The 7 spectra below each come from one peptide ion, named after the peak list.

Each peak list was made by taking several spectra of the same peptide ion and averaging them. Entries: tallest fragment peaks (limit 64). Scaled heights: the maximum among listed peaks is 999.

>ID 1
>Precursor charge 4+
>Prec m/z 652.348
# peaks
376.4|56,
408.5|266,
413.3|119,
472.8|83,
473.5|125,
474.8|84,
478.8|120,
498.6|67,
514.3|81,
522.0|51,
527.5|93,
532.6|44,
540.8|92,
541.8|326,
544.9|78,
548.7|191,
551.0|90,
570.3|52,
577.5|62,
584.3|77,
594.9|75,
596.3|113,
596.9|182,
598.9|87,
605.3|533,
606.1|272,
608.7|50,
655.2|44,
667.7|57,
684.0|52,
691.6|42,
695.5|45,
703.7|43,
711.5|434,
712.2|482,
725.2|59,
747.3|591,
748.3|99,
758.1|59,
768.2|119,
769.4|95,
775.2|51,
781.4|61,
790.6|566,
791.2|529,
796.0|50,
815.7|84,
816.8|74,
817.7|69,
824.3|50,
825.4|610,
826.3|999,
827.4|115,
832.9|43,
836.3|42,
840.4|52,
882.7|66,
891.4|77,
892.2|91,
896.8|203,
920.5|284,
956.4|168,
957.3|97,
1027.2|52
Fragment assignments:
y1	376.4
y4++	408.5
y5++	472.8
y9+++	474.8
y11+++	527.5
y6++	541.8
y12+++	551.0
b9-H2O++	584.3
b3	605.3
y9++	711.5
b16+++	712.2
y10++	747.3
b4	768.2
y11++	790.6
b5	825.4
y12++	826.3
b14++	896.8
b6	956.4
b6 isotope	957.3
Top hit: [+229.1629]-FNNYGMASALVQHEWRPK[+229.1629] (confidence 0.99)
Protein's organism: Zea mays

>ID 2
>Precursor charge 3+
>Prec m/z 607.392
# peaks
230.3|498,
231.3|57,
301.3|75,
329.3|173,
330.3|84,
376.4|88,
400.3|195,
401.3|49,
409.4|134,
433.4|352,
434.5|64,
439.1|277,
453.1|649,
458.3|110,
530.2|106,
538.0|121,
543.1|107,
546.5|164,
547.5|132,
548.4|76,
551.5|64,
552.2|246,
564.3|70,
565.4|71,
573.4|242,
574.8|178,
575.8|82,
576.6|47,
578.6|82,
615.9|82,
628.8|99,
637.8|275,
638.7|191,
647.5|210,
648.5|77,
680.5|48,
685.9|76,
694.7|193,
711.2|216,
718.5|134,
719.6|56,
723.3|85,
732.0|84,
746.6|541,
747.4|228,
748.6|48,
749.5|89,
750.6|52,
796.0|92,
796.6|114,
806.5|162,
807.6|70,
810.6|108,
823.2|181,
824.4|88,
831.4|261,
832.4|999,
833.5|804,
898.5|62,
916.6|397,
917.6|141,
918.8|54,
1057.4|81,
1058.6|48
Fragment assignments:
a1	301.3
b1	329.3
y1	376.4
b2	400.3
y2	433.4
y2 isotope	434.5
b4++	453.1
b6-H2O++	543.1
y3	546.5
b6++	552.2
b7-H2O++	578.6
y8++ or b8++	637.8
y4	647.5
y4 isotope	648.5
b9++	694.7
y9++	711.2
y5	718.5
y5 isotope	719.6
b10++	723.3
y10++	746.6
y7-H2O	898.5
y7	916.6
y7 isotope	917.6
Top hit: [+229.1629]-VAFK[+229.1629]PTATIGK[+229.1629] (confidence 0.99)

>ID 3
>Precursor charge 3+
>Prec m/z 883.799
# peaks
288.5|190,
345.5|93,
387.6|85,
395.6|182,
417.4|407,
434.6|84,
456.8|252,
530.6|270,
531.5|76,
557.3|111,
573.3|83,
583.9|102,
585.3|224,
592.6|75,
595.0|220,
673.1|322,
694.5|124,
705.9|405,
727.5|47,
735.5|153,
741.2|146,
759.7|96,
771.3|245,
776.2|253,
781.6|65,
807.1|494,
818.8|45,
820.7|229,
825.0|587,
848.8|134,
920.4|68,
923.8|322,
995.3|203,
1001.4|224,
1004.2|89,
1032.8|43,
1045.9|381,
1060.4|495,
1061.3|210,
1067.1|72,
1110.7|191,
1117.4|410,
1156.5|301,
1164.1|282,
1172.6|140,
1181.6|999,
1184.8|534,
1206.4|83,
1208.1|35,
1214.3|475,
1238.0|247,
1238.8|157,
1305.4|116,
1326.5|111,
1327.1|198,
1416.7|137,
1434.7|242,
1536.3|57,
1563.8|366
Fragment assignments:
y2	288.5
y3	417.4
y4 or b9++	530.6
b3	557.3
y11++	673.1
b13-H2O++	759.7
b17-H2O++	995.3
y8	1001.4
b17++	1004.2
b18++	1060.4
b19++	1117.4
b20-H2O++	1172.6
b20++	1181.6
b12-H2O	1416.7
b12	1434.7
Top hit: [+229.1629]-DVLDGSSVGFVETLENDLLELR (confidence 0.90)

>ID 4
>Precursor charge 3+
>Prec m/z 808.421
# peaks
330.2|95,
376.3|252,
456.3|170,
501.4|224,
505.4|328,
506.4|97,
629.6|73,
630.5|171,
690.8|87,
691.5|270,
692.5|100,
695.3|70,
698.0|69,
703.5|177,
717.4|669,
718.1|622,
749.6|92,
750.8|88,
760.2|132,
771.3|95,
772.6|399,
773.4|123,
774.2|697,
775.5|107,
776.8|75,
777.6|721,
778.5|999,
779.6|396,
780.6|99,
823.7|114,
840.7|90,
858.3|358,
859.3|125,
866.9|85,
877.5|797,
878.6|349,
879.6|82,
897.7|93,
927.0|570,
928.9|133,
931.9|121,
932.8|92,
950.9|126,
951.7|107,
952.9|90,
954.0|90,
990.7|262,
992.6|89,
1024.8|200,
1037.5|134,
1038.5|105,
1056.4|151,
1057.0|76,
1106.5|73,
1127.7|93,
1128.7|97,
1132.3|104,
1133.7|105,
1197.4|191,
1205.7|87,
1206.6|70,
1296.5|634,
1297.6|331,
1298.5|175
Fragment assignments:
y1	376.3
b3	501.4
y2	505.4
y2 isotope	506.4
b4	630.5
y3	691.5
y3 isotope	692.5
b10++	717.4
b11++	774.2
y10++	775.5
b5	777.6
y4	778.5
y4 isotope	779.6
b12++	823.7
b13-H2O++	858.3
b13++	866.9
y5	877.5
y5 isotope	878.6
y12++	897.7
y6	990.7
b15++	1024.8
b7	1037.5
b7 isotope	1038.5
y7	1127.7
b9	1296.5
b9 isotope	1297.6
Top hit: [+229.1629]-GVDEFPYC[+57.0215]VHLVSWEK[+229.1629] (confidence 0.99)

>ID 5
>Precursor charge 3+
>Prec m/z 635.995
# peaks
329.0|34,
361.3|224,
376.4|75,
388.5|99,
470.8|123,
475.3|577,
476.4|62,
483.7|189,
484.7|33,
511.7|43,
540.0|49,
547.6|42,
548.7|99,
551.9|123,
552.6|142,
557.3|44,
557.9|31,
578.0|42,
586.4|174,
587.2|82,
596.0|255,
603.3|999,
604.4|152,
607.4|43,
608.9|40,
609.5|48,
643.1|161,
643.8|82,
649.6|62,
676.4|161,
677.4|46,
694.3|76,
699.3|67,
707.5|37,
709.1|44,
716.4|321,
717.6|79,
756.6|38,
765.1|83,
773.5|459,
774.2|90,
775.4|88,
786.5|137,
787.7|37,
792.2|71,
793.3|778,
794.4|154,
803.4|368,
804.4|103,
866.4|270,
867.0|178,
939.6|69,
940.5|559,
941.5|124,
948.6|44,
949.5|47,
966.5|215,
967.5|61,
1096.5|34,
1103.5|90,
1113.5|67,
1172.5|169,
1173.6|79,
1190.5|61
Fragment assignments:
y2	361.3
b6++	470.8
y3	475.3
y3 isotope	476.4
y7++	483.7
b7++	552.6
y8++	557.3
b8++	596.0
y4	603.3
y4 isotope	604.4
b3	607.4
b4-H2O	676.4
b4-H2O isotope	677.4
b4	694.3
b10-H2O++	707.5
y5	716.4
y5 isotope	717.6
b11++	773.5
b5	793.3
b5 isotope	794.4
y6	803.4
y6 isotope	804.4
b12++	866.4
b6	940.5
b6 isotope	941.5
y7	966.5
y7 isotope	967.5
b7	1103.5
y8	1113.5
b8	1190.5
Top hit: [+229.1629]-EFTSVFYSLQNWR (confidence 0.99)

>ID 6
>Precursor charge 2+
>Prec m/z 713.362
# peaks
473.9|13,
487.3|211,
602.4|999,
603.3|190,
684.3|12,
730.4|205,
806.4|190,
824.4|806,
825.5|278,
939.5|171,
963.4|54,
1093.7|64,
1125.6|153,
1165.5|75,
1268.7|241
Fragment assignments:
b3	487.3
b4	602.4
b4 isotope	603.3
b5	730.4
y7-H2O	806.4
y7	824.4
y7 isotope	825.5
y8	939.5
b7-NH3	963.4
b8	1093.7
y10	1125.6
Top hit: [+229.1629]-AGEDQYSLASR (confidence 0.99)

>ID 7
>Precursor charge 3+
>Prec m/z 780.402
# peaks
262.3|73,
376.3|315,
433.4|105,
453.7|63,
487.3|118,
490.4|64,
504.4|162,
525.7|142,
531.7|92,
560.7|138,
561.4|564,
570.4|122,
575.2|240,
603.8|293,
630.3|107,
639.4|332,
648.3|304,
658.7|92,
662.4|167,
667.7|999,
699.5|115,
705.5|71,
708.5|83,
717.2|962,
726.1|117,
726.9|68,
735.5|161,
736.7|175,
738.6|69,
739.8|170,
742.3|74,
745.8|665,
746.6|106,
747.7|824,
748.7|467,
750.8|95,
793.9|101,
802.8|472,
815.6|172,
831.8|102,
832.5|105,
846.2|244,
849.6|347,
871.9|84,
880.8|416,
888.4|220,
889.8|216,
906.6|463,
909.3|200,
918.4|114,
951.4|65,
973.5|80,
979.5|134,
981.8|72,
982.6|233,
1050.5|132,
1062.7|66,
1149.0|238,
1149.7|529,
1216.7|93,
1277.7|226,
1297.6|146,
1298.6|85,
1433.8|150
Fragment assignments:
y1	376.3
y8++	453.7
y2-NH3	487.3
b7++	490.4
y2	504.4
y10++	531.7
y3	561.4
b10++	603.8
b11-H2O++ or y4-H2O	630.3
b11++	639.4
y4	648.3
b4	662.4
b12++	667.7
b13-H2O++	708.5
b13++	717.2
y5	735.5
y15++	745.8
b16++	802.8
b6-H2O or y7-NH3	832.5
y7	849.6
y8	906.6
b19++	918.4
a7	951.4
b7	979.5
b8	1050.5
y10	1062.7
b9	1149.7
b11	1277.7
b13	1433.8
Top hit: [+229.1629]-M[+15.9949]VGESTEAVGAGVGGGSSGQK[+229.1629] (confidence 0.99)

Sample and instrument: The material is from Zea mays. The spectra were recorded with CID fragmentation. MS2 resolution: low (0.5 m/z tolerance).